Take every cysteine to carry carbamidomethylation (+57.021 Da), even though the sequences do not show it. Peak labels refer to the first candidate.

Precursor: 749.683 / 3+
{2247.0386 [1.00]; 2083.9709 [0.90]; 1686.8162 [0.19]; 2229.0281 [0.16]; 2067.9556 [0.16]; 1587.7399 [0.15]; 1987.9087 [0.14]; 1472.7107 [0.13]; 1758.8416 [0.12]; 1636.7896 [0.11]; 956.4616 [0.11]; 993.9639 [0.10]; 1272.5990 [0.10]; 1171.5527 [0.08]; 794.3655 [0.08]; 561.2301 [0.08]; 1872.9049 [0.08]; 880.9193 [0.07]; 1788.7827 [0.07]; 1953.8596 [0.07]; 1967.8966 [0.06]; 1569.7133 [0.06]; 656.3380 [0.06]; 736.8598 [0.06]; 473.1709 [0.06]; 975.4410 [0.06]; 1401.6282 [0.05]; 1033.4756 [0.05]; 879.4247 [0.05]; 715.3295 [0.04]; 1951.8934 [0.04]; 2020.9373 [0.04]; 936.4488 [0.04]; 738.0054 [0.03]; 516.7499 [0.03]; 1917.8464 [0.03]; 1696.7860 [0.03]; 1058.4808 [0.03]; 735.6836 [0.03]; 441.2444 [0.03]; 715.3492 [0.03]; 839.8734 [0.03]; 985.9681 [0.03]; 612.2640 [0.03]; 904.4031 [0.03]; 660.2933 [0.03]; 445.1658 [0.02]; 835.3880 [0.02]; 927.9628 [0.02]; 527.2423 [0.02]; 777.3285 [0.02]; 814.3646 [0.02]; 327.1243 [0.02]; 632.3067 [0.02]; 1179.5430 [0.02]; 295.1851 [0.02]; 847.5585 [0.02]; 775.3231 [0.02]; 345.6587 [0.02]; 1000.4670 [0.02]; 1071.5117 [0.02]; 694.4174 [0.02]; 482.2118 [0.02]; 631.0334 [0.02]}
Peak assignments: y3 +FFK (441.24), y5 +SQ (656.34), y7 +HY (956.46), y9 +TN (1171.55), y10 +T (1272.60), y12 +SL (1472.71), y12^2 (736.86), y13 +D (1587.74), y13^2 (794.37), y14 +V (1686.82), y15^2 +A (879.42), y16^2 +N (936.45), y17^2 +D (993.96), y18 +P (2083.97), b5 (561.23), b6 +V (660.29), b7 +D (775.32), b9 +SL (975.44), b15^2 (839.87), b17 +QF (1953.86), y8-NH3^2 (527.24), y13-H2O (1569.71), y14-NH3^2 (835.39), y18-H2O^2 (1033.48), b4-NH3 (473.17), b10-H2O (1058.48), b16-H2O (1788.78), a6 (632.31), prec (2247.04), PDNAVD internal (612.26)
Sequence: YPDNAVDSLTTNHYSQFFK
Conf.: 99%
Modified residues: none | Explained intensity: 69% | Cleavages seen: 14 of 18 | From protein: Inter-alpha-trypsin inhibitor heavy chain H3 (LOC116035245, A0A8C9YZJ4) | Residues: 492-510 | Precursor neutral mass: 2246.027 Da

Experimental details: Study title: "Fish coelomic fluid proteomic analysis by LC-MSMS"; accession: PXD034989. Digestion of the proteins employed trypsin. Instrument used: timsTOF Pro.